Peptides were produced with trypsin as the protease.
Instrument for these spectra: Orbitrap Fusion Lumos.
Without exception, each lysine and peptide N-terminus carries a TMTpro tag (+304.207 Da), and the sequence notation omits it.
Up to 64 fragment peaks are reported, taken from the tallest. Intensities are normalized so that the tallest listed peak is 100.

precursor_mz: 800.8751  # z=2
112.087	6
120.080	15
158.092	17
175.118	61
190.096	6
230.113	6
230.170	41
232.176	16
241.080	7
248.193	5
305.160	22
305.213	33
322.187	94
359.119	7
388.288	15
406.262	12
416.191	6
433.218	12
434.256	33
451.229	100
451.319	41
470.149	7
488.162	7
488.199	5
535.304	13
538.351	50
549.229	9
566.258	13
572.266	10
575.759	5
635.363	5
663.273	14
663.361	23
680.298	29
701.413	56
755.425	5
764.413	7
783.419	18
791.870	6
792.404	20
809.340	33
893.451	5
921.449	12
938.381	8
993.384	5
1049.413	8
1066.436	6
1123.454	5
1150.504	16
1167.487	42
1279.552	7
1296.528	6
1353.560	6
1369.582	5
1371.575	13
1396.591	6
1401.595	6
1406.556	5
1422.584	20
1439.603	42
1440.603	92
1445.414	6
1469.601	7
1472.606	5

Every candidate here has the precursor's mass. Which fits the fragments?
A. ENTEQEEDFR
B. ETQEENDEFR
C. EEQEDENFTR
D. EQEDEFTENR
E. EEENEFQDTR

Select B (ETQEENDEFR).

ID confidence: 99%
Assigned peaks: 175.118 is y1, 322.187 is y2, 451.229 is y3, 566.258 is y4, 680.298 is y5, 809.340 is y6, 938.381 is y7, 1066.436 is y8, 1167.487 is y9, 434.256 is b1, 535.304 is b2, 663.361 is b3, 792.404 is b4, 921.449 is b5, 1150.504 is b7, 1279.552 is b8, 158.092 is y1-NH3, 305.160 is y2-NH3, 433.218 is y3-H2O, 549.229 is y4-NH3, 663.273 is y5-NH3, 1049.413 is y8-NH3, 406.262 is a1, 635.363 is a3, 764.413 is a4, 893.451 is a5, 791.870 is precursor-H2O^2, 230.113 is int(TQ), 359.119 is int(END), 488.162 is int(EEND), 488.199 is int(TQEE), 112.087 is imm R-NH3, 120.080 is imm F, 305.213 is intact tag